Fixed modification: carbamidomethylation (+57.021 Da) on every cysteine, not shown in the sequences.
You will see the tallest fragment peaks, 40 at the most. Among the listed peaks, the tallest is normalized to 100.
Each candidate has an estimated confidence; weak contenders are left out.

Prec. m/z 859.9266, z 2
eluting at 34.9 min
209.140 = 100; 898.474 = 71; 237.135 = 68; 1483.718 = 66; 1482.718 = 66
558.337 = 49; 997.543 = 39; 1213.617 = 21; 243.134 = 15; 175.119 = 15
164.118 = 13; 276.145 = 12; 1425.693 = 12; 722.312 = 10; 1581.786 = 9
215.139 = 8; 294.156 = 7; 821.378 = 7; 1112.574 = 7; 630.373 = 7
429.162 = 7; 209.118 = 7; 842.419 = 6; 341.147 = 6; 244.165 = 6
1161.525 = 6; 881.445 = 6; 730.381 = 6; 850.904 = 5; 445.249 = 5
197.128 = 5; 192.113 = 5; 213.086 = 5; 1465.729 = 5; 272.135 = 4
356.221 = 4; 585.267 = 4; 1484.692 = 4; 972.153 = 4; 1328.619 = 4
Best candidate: HVGPN(deam)TDVPAGDIGVGGR
Assignment confidence: 98%
PTMs: deamidation on N5
Elemental formula: C72H115N23O26
Calculated mass: 1717.8384 Da
Backbone bonds with an ion: 11 of 17
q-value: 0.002
Measured neutral mass: 1717.839 Da
Order not fixed by the main ion series: P4-N5, P9-A10, G11-D12, G14-G17
Peaks accounted for:
209.140 = 100 <a2>; 898.474 = 71 <y10>; 237.135 = 68 <b2>; 1483.718 = 66 <y16 13C>; 1482.718 = 66 <y16>
558.337 = 49 <y6>; 997.543 = 39 <y11>; 1213.617 = 21 <y13>; 243.134 = 15 <unknown>; 175.119 = 15 <y1>
164.118 = 13 <unknown>; 276.145 = 12 <b3-H2O>; 1425.693 = 12 <y15>; 722.312 = 10 <b7>; 1581.786 = 9 <y17>
215.139 = 8 <unknown>; 294.156 = 7 <b3>; 821.378 = 7 <b8>; 1112.574 = 7 <y12>; 630.373 = 7 <unknown>
429.162 = 7 <int. PN(deam)TD>; 209.118 = 7 <unknown>; 842.419 = 6 <unknown>; 341.147 = 6 <int. PAGD>; 244.165 = 6 <unknown>
1161.525 = 6 <b12>; 881.445 = 6 <y10-NH3>; 730.381 = 6 <y8>; 850.904 = 5 <unknown>; 445.249 = 5 <y5>
197.128 = 5 <int. VP>; 192.113 = 5 <unknown>; 213.086 = 5 <int. PN(deam)>; 1465.729 = 5 <unknown>; 272.135 = 4 <y3-NH3>
356.221 = 4 <unknown>; 585.267 = 4 <unknown>; 1484.692 = 4 <unknown>; 972.153 = 4 <unknown>; 1328.619 = 4 <unknown>

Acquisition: The proteins had been digested by trypsin. Measurements were performed with Orbitrap Fusion Lumos as the instrument.